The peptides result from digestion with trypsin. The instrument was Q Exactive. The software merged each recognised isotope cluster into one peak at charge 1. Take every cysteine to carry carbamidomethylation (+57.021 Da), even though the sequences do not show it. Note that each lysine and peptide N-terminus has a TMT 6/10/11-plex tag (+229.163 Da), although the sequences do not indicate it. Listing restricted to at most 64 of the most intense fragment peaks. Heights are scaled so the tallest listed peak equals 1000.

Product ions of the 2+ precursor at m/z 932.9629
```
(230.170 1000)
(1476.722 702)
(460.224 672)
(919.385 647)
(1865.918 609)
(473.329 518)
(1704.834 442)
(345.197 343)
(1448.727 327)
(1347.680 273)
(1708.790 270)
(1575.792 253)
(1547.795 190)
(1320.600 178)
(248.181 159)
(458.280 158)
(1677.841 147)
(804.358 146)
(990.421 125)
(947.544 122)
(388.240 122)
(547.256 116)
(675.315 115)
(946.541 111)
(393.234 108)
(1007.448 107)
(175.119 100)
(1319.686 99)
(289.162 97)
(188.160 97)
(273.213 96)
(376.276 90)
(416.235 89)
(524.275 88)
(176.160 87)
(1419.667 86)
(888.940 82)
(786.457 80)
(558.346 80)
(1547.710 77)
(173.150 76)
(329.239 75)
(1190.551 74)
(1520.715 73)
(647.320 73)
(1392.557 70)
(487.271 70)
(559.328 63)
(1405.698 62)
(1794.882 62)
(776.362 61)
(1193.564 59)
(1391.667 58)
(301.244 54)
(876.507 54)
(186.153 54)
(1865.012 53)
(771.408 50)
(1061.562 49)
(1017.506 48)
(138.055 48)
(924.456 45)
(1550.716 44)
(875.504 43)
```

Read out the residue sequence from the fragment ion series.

The precursor sits at m/z 932.9629 with charge 2+, so the neutral mass is 1863.911 Da.

y series read C-terminus first; origin at water plus a proton (19.018):
y 875.504: +856.486 = an unresolved gap
y 946.541: +71.037 = A
y 1061.562: +115.021 = D
y 1405.698: +344.136 = an unresolved gap
y 1520.715: +115.017 = D
Mass difference, last y ion to MH+: 344.20 = D with the terminal +229.16

b ions, from the N-terminus, starting at a proton (1.007):
b1 345.197: +344.190 = D with the terminal +229.16
b2 460.224: +115.027 = D
b3 547.256: +87.032 = S
b4 675.315: +128.059 = Q
b5 804.358: +129.043 = E
b6 919.385: +115.027 = D
b7 990.421: +71.036 = A
b8 1347.680: +357.259 = K(+229.16)
b9 1476.722: +129.042 = E
b10 1575.792: +99.070 = V
b11 1704.834: +129.042 = E
Final b -> MH+ less water: 142.07 = tentatively A + A

Partial sequence: DDSQEDAKEVE[142.07].

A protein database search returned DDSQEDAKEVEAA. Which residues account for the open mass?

142.07 = AA (calculated 142.074)
Calculated mass 1863.910 Da; observed 1863.911 Da.

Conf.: confident, 99%
Assignments:
m/z 230.170: tag ion
m/z 1476.722: b9
m/z 460.224: b2
m/z 919.385: b6
m/z 1704.834: b11
m/z 345.197: b1
m/z 1448.727: a9
m/z 1347.680: b8
m/z 1575.792: b10
m/z 1547.795: a10
m/z 804.358: b5
m/z 990.421: b7
m/z 947.544: y7 isotope
m/z 547.256: b3
m/z 675.315: b4
m/z 946.541: y7
m/z 1319.686: a8
m/z 558.346: internal AKE
m/z 1520.715: y12
m/z 647.320: a4
m/z 1405.698: y11
m/z 776.362: a5
m/z 1061.562: y8
m/z 924.456: precursor-NH3++
m/z 875.504: y6